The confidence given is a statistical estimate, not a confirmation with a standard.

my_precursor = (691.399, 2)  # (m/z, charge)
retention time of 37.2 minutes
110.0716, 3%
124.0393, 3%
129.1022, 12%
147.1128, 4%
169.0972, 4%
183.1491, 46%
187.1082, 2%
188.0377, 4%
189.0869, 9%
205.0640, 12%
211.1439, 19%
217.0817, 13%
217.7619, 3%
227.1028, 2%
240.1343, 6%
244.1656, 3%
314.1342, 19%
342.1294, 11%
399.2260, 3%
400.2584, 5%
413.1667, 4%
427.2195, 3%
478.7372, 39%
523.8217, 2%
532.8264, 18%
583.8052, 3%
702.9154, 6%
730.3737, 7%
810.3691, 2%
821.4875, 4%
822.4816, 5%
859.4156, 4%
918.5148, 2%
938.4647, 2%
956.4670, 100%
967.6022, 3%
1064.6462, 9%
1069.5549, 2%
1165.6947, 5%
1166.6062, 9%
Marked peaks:
y1: 147.1128
y2: 244.1656
y9: 967.6022
y10: 1064.6462
y10^2: 532.8264
b2: 205.0640
y1-H2O: 129.1022
y10-H2O^2: 523.8217
Putative peptide: GM[+15.9949]IPPGTQLVKPK
Confidence in the match: probable
Mods: oxidation on M2
Formula: C62H108N16O17S
Calculated mass: 1380.7799 Da
Bond coverage: 5 of 12
Species: Mus musculus
Observed mass: 1380.783 Da
Probable second peptide in the scan: SEPIPESNEGPVK, charge 2, m/z 691.84; its peaks: b2 217.0817, b3 314.1342, y4 400.2584, b4 427.2195, y7 730.3737, y8 859.4156, y9 956.4670, y10 1069.5549, y11 1166.6062

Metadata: The sample was sourced from Mus musculus. Sample details: strain: NRAS-mutated mouse melanoma cells; material: cultured melanoma cells; medium: HAM F-12 with 10% fetal bovine serum; extract: anti-ARAF immunoprecipitation, on-bead tryptic digest. The proteins were cleaved with trypsin. Which instrument and fragmentation? Q Exactive HF-X and HCD.